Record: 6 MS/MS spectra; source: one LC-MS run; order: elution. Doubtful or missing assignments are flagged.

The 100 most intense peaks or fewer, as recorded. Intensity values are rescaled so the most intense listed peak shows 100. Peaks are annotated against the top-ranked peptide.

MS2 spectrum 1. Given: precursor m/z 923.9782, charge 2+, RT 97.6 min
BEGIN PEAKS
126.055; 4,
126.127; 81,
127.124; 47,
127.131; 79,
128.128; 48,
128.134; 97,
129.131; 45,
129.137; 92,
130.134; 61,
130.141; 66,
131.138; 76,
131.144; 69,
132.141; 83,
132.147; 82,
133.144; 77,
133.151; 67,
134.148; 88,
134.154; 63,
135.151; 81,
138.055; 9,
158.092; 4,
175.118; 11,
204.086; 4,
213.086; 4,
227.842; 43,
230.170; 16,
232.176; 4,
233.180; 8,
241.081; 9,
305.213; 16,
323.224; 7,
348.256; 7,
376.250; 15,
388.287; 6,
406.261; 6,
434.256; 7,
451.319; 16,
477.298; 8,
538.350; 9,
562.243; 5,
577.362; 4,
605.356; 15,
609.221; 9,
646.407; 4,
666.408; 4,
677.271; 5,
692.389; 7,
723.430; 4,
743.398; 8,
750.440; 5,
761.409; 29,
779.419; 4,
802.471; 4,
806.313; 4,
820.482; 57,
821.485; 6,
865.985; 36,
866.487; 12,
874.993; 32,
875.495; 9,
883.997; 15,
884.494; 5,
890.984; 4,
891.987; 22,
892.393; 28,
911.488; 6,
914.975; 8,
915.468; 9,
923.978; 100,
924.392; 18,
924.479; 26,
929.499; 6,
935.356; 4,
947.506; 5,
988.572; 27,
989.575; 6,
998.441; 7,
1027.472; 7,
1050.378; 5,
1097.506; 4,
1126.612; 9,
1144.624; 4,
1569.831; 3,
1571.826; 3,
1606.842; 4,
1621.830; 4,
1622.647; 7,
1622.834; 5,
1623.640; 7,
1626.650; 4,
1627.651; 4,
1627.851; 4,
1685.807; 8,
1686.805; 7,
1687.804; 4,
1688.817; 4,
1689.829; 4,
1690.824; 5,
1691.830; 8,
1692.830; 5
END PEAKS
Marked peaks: {"126.127": "reporter ion", "127.124": "reporter ion", "127.131": "reporter ion", "128.128": "reporter ion", "128.134": "reporter ion", "129.131": "reporter ion", "129.137": "reporter ion", "130.134": "reporter ion", "130.141": "reporter ion", "131.138": "reporter ion", "131.144": "reporter ion", "132.141": "reporter ion", "132.147": "reporter ion", "133.144": "reporter ion", "133.151": "reporter ion", "134.148": "reporter ion", "134.154": "reporter ion", "135.151": "reporter ion", "305.213": "cleaved tag", "348.256": "a1", "376.250": "b1", "451.319": "y1", "477.298": "b2", "538.350": "y2", "577.362": "a3", "605.356": "b3", "666.408": "y3", "692.389": "b4", "723.430": "y4", "761.409": "b5-H3PO4", "802.471": "y5-H2O", "820.482": "y5", "821.485": "y5 iso1", "874.993": "precursor-H3PO4++", "875.495": "precursor-H3PO4++ iso1", "914.975": "precursor-H2O++", "915.468": "precursor-H2O++ iso1", "923.978": "precursor++", "924.479": "precursor++ iso1", "929.499": "b7-H3PO4", "988.572": "y7", "989.575": "y7 iso1", "1027.472": "b7", "1144.624": "y9-H3PO4"}
First choice: (tmtpro)-ATQSS(ph)PAPGQSK(tmtpro), probability 98%

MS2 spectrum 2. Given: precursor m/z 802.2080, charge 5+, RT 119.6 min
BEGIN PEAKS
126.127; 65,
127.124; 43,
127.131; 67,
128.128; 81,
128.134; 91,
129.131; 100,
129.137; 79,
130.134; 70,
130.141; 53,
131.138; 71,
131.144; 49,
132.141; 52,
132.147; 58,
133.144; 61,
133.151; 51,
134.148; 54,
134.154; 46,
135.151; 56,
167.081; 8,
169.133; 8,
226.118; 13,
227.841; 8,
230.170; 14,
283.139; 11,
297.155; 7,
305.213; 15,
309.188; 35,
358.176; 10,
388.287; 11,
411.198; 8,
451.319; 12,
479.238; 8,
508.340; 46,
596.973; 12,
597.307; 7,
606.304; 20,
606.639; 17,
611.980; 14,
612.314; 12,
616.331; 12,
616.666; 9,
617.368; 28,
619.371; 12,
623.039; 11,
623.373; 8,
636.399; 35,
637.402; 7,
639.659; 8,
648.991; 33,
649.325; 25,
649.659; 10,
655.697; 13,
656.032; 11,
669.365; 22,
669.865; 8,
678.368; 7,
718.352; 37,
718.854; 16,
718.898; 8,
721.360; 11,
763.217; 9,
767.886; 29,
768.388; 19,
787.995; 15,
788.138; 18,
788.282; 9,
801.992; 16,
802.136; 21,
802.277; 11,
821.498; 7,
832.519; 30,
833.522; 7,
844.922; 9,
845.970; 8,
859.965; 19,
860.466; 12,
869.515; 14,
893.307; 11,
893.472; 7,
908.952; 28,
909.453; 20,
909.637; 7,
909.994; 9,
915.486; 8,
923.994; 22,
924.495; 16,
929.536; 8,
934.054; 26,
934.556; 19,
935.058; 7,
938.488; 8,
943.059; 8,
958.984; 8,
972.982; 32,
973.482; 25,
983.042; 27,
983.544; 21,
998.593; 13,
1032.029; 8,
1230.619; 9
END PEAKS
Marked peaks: {"126.127": "reporter ion", "127.124": "reporter ion", "127.131": "reporter ion", "128.128": "reporter ion", "128.134": "reporter ion", "129.131": "reporter ion", "129.137": "reporter ion", "130.134": "reporter ion", "130.141": "reporter ion", "131.138": "reporter ion", "131.144": "reporter ion", "132.141": "reporter ion", "132.147": "reporter ion", "133.144": "reporter ion", "133.151": "reporter ion", "134.148": "reporter ion", "134.154": "reporter ion", "135.151": "reporter ion", "226.118": "internal QP", "283.139": "internal PGQ", "297.155": "internal PQA", "305.213": "cleaved tag", "309.188": "b3-H3PO4++", "358.176": "b3++", "411.198": "internal PGQQ", "451.319": "y1", "479.238": "b10+++", "508.340": "y2", "606.304": "b14+++", "606.639": "b14+++ iso1", "617.368": "b3-H3PO4", "619.371": "y3-NH3", "636.399": "y3", "637.402": "y3 iso1", "648.991": "b15+++", "649.325": "b15+++ iso1", "649.659": "b15+++ iso2", "669.365": "b10-H3PO4++", "669.865": "b10-H3PO4++ iso1", "718.352": "b10++", "718.854": "b10++ iso1", "718.898": "b11-H3PO4++", "767.886": "b11++", "768.388": "b11++ iso1", "832.519": "y5", "833.522": "y5 iso1", "844.922": "b13++", "859.965": "b14-H3PO4++", "860.466": "b14-H3PO4++ iso1", "908.952": "b14++", "909.453": "b14++ iso1", "915.486": "b20+++", "923.994": "b15-H3PO4++", "924.495": "b15-H3PO4++ iso1", "972.982": "b15++", "973.482": "b15++ iso1", "983.042": "y13-H3PO4++", "983.544": "y13-H3PO4++ iso1", "998.593": "y7-H3PO4", "1032.029": "y13++"}
First choice: (tmtpro)-RSS(ph)PSARPPDVPGQQPQAAK(tmtpro)S(ph)PS(ph)PVQGK(tmtpro), probability 85%; or (tmtpro)-RS(ph)SPSARPPDVPGQQPQAAK(tmtpro)S(ph)PS(ph)PVQGK(tmtpro), probability 15%
The site of the modification is ambiguous.

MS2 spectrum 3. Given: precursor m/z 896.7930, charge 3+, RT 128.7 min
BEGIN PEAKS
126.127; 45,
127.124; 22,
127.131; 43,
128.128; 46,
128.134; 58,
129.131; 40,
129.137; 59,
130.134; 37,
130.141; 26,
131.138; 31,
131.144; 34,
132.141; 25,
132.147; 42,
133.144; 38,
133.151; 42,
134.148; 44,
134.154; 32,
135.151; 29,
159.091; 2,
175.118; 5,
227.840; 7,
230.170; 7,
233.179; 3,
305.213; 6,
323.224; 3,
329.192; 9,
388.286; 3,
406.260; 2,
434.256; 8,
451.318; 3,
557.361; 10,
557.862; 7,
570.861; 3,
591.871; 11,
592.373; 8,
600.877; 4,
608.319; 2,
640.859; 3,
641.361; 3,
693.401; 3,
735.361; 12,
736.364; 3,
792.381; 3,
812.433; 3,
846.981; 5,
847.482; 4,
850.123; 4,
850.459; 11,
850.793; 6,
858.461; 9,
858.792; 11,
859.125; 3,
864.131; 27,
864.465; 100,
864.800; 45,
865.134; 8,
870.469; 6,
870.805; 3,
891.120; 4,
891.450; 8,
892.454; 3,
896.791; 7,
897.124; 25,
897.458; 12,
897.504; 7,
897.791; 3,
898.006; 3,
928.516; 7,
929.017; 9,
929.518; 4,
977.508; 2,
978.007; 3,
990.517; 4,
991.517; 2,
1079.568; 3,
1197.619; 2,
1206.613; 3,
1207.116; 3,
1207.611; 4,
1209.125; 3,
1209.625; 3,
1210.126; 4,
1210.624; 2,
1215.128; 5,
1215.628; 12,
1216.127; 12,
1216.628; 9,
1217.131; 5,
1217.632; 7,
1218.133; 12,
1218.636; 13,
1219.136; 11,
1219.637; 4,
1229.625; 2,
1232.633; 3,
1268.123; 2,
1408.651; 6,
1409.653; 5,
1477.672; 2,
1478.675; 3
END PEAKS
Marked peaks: {"126.127": "reporter ion", "127.124": "reporter ion", "127.131": "reporter ion", "128.128": "reporter ion", "128.134": "reporter ion", "129.131": "reporter ion", "129.137": "reporter ion", "130.134": "reporter ion", "130.141": "reporter ion", "131.138": "reporter ion", "131.144": "reporter ion", "132.141": "reporter ion", "132.147": "reporter ion", "133.144": "reporter ion", "133.151": "reporter ion", "134.148": "reporter ion", "134.154": "reporter ion", "135.151": "reporter ion", "159.091": "imm W", "175.118": "y1", "305.213": "cleaved tag", "329.192": "y3", "406.260": "a1", "434.256": "b1", "557.361": "y7++", "557.862": "y7++ iso1", "591.871": "y8-H2O++", "592.373": "y8-H2O++ iso1", "600.877": "y8++", "735.361": "b3", "736.364": "b3 iso1", "792.381": "b4", "864.131": "precursor-H3PO4+++", "891.120": "precursor-NH3+++", "891.450": "b5", "892.454": "b5 iso1", "896.791": "precursor+++", "928.516": "y15-H3PO4++", "929.017": "y15-H3PO4++ iso1", "929.518": "y15-H3PO4++ iso2", "977.508": "y15++", "978.007": "y15++ iso1", "990.517": "b6", "991.517": "b6 iso1", "1477.672": "b11-H3PO4", "1478.675": "b11-H3PO4 iso1"}
First choice: (tmtpro)-EWN(deam)GVVS(ph)ESDSPVK(tmtpro)RPGR, probability 90%

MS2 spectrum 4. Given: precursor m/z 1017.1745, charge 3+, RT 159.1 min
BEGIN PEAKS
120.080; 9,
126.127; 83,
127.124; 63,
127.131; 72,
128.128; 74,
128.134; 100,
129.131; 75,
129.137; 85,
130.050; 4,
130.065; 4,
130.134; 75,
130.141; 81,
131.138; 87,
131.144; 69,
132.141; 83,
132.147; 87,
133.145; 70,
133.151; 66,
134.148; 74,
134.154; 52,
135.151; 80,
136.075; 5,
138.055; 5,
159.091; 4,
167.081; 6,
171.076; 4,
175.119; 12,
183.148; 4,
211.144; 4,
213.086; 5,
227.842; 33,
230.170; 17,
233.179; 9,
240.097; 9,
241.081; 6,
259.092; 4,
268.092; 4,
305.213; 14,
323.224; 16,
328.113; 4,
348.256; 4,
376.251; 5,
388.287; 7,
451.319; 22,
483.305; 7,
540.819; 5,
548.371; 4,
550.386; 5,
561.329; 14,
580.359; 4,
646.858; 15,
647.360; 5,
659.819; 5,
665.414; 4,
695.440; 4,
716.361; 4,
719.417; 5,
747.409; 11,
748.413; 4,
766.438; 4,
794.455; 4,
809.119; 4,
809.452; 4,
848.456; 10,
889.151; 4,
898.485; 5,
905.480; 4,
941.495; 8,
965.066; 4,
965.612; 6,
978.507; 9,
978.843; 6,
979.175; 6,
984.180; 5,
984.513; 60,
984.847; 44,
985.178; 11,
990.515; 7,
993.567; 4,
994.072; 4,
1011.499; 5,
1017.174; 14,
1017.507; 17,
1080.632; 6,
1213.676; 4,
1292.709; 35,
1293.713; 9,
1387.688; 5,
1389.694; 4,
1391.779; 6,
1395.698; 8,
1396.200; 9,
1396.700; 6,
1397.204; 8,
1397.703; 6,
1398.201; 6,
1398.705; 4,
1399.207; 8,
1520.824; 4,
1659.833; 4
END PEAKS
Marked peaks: {"126.127": "reporter ion", "127.124": "reporter ion", "127.131": "reporter ion", "128.128": "reporter ion", "128.134": "reporter ion", "129.131": "reporter ion", "129.137": "reporter ion", "130.134": "reporter ion", "130.141": "reporter ion", "131.138": "reporter ion", "131.144": "reporter ion", "132.141": "reporter ion", "132.147": "reporter ion", "133.145": "reporter ion", "133.151": "reporter ion", "134.148": "reporter ion", "134.154": "reporter ion", "135.151": "reporter ion", "159.091": "imm W", "175.119": "y1", "305.213": "cleaved tag", "328.113": "internal PDD", "348.256": "a1", "376.251": "b1", "483.305": "y6++", "540.819": "y7++", "561.329": "b3", "646.858": "y9++", "647.360": "y9++ iso1", "719.417": "a4", "747.409": "b4", "748.413": "b4 iso1", "848.456": "b5", "905.480": "b6", "965.612": "y6", "984.513": "precursor-H3PO4+++", "984.847": "precursor-H3PO4+++ iso1", "985.178": "precursor-H3PO4+++ iso2", "1017.174": "precursor+++", "1017.507": "precursor+++ iso1", "1080.632": "y7", "1292.709": "y9", "1293.713": "y9 iso1", "1391.779": "y10", "1520.824": "y11", "1659.833": "b13-H3PO4"}
First choice: (tmtpro)-AGQWTGS(ph)TENLEVPDDISTGK(tmtpro)R, probability 85%; or (tmtpro)-AGQWTGST(ph)ENLEVPDDISTGK(tmtpro)R, probability 15%
The site of the modification is ambiguous.

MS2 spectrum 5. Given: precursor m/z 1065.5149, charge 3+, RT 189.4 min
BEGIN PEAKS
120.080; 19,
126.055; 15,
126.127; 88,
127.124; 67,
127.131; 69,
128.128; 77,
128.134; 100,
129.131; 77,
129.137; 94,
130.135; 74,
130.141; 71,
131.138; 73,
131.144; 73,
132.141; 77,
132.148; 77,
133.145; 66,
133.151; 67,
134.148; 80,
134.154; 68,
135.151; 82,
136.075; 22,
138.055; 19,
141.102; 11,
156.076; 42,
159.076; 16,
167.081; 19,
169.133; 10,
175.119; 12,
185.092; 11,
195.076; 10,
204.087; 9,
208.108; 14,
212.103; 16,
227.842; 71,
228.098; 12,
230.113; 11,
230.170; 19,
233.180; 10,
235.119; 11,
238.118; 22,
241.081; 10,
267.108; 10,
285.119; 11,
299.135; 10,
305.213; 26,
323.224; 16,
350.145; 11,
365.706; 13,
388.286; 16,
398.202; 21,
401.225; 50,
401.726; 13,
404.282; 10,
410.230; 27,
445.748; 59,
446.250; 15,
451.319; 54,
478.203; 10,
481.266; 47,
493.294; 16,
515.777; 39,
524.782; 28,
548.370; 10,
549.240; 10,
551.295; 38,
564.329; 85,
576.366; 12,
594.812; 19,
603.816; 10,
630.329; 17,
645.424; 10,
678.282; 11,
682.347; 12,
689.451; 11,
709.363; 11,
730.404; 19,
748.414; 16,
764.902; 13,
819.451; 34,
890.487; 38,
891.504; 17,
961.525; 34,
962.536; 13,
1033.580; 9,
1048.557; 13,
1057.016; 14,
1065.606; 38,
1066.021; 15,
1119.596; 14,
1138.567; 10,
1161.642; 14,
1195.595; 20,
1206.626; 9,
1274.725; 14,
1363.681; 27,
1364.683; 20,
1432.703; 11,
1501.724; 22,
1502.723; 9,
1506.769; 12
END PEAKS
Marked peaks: {"126.127": "reporter ion", "127.124": "reporter ion", "127.131": "reporter ion", "128.128": "reporter ion", "128.134": "reporter ion", "129.131": "reporter ion", "129.137": "reporter ion", "130.135": "reporter ion", "130.141": "reporter ion", "131.138": "reporter ion", "131.144": "reporter ion", "132.141": "reporter ion", "132.148": "reporter ion", "133.145": "reporter ion", "133.151": "reporter ion", "134.148": "reporter ion", "134.154": "reporter ion", "135.151": "reporter ion", "156.076": "y1", "212.103": "internal SAA-H2O", "230.113": "internal SAA", "267.108": "y2-H2O", "285.119": "y2", "305.213": "cleaved tag", "398.202": "y3", "493.294": "b2", "564.329": "b3", "682.347": "y14++", "730.404": "b5-H2O", "748.414": "b5", "819.451": "b6", "890.487": "b7", "961.525": "b8", "962.536": "b8 iso1", "1048.557": "b9", "1119.596": "b10", "1138.567": "y11", "1195.595": "y12", "1206.626": "b11", "1363.681": "y14", "1364.683": "y14 iso1", "1432.703": "y15-H3PO4", "1506.769": "b15"}
First choice: (tmtpro)-STAPSAAASASASAAASS(ph)PAGGGAEALELLEH, probability 95%

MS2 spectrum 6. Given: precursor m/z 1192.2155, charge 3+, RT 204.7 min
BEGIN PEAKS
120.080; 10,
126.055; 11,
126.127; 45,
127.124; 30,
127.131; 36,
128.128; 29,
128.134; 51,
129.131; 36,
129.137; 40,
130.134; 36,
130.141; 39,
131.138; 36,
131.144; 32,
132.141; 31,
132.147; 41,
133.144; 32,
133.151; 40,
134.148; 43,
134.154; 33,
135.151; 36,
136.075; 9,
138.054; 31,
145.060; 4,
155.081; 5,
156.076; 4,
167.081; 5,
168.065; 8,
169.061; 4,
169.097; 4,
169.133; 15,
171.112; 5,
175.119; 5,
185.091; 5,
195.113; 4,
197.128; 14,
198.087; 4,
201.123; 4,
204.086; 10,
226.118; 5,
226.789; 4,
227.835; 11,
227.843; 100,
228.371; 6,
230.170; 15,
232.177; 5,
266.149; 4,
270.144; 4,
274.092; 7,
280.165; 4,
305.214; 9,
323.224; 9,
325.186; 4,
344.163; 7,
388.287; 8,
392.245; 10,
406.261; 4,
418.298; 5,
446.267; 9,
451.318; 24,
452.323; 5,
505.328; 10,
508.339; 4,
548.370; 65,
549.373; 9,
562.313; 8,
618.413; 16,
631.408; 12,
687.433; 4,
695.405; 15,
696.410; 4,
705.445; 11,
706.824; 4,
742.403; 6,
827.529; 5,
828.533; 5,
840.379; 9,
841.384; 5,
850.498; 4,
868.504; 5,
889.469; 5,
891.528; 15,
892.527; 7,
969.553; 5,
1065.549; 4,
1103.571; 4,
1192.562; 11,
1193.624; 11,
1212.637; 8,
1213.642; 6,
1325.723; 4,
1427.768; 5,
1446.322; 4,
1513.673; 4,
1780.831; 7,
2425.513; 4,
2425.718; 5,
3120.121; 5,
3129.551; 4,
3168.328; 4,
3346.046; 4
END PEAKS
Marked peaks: {"126.127": "reporter ion", "127.124": "reporter ion", "127.131": "reporter ion", "128.128": "reporter ion", "128.134": "reporter ion", "129.131": "reporter ion", "129.137": "reporter ion", "130.134": "reporter ion", "130.141": "reporter ion", "131.138": "reporter ion", "131.144": "reporter ion", "132.141": "reporter ion", "132.147": "reporter ion", "133.144": "reporter ion", "133.151": "reporter ion", "134.148": "reporter ion", "134.154": "reporter ion", "135.151": "reporter ion", "136.075": "imm Y", "305.214": "cleaved tag", "344.163": "internal PVM(ox)", "392.245": "b1", "446.267": "y5++", "451.318": "y1", "452.323": "y1 iso1", "505.328": "b2", "548.370": "y2", "549.373": "y2 iso1", "618.413": "b3", "631.408": "y3-CH4SO", "687.433": "b4-H2O", "695.405": "y3", "696.410": "y3 iso1", "705.445": "b4", "827.529": "y5-CH4SO", "828.533": "y5-CH4SO iso1", "850.498": "b5-H2O", "868.504": "b5", "891.528": "y5", "892.527": "y5 iso1", "969.553": "b6", "1212.637": "b8", "1213.642": "b8 iso1", "1325.723": "b9"}
First choice: (tmtpro)-SLLSYTQDLTGDGDGEDGDGSDT(ph)PVM(ox)PK(tmtpro), probability 60%; or (tmtpro)-SLLSYTQDLTGDGDGEDGDGS(ph)DTPVM(ox)PK(tmtpro), probability 25%
The site of the modification is ambiguous.

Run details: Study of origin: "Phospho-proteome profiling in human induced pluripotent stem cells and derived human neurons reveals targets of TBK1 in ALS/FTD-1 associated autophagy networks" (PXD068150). Sampled organism(s): Homo sapiens. The sample: method: TMTpro 18-plex, Orbitrap HCD MS2. The peptides result from digestion with trypsin. Fragmentation mode: HCD.